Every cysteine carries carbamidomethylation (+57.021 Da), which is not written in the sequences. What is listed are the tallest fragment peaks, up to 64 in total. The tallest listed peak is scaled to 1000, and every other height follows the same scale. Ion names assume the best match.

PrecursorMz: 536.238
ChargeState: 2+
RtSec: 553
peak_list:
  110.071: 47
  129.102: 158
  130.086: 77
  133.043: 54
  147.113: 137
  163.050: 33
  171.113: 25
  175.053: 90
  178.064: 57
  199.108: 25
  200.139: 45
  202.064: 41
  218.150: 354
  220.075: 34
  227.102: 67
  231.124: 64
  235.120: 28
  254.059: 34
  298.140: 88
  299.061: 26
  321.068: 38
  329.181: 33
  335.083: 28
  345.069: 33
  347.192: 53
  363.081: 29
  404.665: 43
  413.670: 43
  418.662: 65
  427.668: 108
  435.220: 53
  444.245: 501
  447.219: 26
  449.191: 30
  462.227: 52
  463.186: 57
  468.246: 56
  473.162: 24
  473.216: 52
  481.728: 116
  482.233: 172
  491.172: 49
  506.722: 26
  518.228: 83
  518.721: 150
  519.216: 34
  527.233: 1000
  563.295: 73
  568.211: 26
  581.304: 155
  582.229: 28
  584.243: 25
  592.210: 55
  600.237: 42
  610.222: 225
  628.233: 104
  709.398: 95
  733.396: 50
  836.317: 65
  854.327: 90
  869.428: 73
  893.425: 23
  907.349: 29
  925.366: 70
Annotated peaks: 147.113: y_1 +K, 218.150: y_2 +A, 347.192: y_3 +E, 444.245: y_4 +P, 581.304: y_5 +H, 709.398: y_6 +K, 869.428: y_7 +C, 435.220: y_7++, 363.081: b_2 +[Acetyl]-CC, 491.172: b_3 +K, 628.233: b_4 +H, 854.327: b_6 +PE, 427.668: b_6++, 925.366: b_7 +A, 463.186: b_7++, 129.102: y_1-H2O, 130.086: y_1-NH3, 200.139: y_2-H2O, 329.181: y_3-H2O, 563.295: y_5-H2O, 345.069: b_2-H2O, 473.162: b_3-H2O, 610.222: b_4-H2O, 836.317: b_6-H2O, 418.662: b_6-H2O++, 907.349: b_7-H2O, 175.053: a_1, 335.083: a_2, 600.237: a_4, 527.233: precursor-H2O++, 199.108: int PE-CO, 227.102: int PE, 235.120: int HP, 298.140: int PEA, 110.071: Imm-H, 133.043: Imm-C(cam)
ID: [Acetyl]-CCKHPEAK
Confidence: almost certain, 99%
Formula: C43H70N14O14S2
Theoretical neutral mass: 1070.4637 Da
Share of listed intensity explained: 75%
Backbone bonds with an ion: 7 of 7
Source protein: Albumin (ALB, P02768)
Residues: 461-468
Organism: Homo sapiens
Residues whose order the peaks leave open: none

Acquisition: Sample: Homo sapiens. The protease used was trypsin. Method used for fragmentation: HCD.